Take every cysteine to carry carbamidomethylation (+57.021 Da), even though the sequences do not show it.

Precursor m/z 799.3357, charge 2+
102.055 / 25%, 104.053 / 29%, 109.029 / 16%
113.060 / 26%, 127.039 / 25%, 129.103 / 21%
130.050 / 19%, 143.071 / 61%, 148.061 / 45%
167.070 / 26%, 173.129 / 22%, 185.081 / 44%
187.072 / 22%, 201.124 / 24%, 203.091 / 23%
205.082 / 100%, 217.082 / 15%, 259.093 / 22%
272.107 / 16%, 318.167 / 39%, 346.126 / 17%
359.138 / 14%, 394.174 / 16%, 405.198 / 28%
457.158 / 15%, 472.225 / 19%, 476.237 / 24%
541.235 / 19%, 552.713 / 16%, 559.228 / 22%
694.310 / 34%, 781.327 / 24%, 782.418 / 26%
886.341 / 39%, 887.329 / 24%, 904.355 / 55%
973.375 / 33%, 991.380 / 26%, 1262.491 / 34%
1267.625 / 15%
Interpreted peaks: 148.061 [y1 +E], 205.082 [y2 +G], 318.167 [y3 +L], 405.198 [y4 +S], 476.237 [y5 +A], 694.310 [y7 +SM], 259.093 [b2 +EE], 346.126 [b3 +S], 904.355 [b8], 991.380 [b9 +S], 130.050 [y1-H2O], 187.072 [y2-H2O], 457.158 [b4-H2O], 886.341 [b8-H2O], 887.329 [b8-NH3], 973.375 [b9-H2O], 1262.491 [b12-H2O], 102.055 [a1], 173.129 [internal SL-CO], 201.124 [internal SL], 217.082 [internal ES], 104.053 [imm(M)]
Candidates:
  EESEESNVSMASLGE (confidence 0.99)
Modified residues: none
Calculated mass: 1596.6461 Da
Precursor error: +6.7 ppm
Share of listed intensity explained: 61%
Cleavages seen: 9 of 14
Source protein: Secretogranin-1 (CHGB, P05060)
Location: 309-323
Taxon: Homo sapiens
Neutral mass: 1596.657 Da
Stretches of unproven order: E4-V8

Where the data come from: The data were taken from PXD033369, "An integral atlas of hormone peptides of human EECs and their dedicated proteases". Organism: Homo sapiens. Lysates: urea lysis, methanol/chloroform peptide extraction; supernatants acidified. Reduction/alkylation, Oasis HLB SPE. Nano-LC C18 (Poroshell 50 cm), 95 min gradient, Orbitrap Exploris 480 DDA, stepped HCD. Sample conditions: genotype: wild type. The peptides were analyzed without enzymatic digestion. Which instrument? Orbitrap Exploris 480.